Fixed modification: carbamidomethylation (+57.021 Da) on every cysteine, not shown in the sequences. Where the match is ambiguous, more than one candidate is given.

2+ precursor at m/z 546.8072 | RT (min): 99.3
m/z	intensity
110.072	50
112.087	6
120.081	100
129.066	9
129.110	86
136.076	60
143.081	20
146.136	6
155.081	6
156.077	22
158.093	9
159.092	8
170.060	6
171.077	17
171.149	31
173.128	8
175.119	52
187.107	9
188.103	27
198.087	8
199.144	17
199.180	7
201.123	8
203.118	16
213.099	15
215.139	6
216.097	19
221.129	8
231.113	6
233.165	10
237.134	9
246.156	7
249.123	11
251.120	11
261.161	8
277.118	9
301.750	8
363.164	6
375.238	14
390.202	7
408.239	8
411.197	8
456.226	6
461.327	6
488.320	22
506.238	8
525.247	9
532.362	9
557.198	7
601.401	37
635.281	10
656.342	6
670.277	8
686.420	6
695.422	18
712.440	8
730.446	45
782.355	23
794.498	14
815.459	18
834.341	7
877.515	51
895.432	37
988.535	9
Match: NTFELITVR
Certainty: 0.99
Mods: none
Chemical formula: C49H81N13O15
Mass error: +2.1 ppm
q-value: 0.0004
Species: Homo sapiens
Order not shown by the fragments: N1-T2, T7-V8
Explained peaks: 120.081 = immonium F, 175.119 = y1, 877.515 = y7, 730.446 = y6, 601.401 = y5, 188.103 = a2, 488.320 = y4, 216.097 = b2, 375.238 = y3, 158.093 = y1-17, 198.087 = b2-18, 712.440 = y6-18, 390.202 = internal-FEL, 363.164 = b3, 112.087 = immonium R-17

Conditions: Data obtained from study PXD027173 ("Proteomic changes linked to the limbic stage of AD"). The sample was obtained from Homo sapiens. Experimental condition: material: brain tissue, entorhinal cortex; clinical group: Alzheimer's disease (Braak stage III-IV); extract: NAS-d3 chemical acetylation, unenriched peptides (global proteome and acetylome). The enzyme used for digestion was trypsin. Instrument: Q Exactive HF; fragmentation: HCD.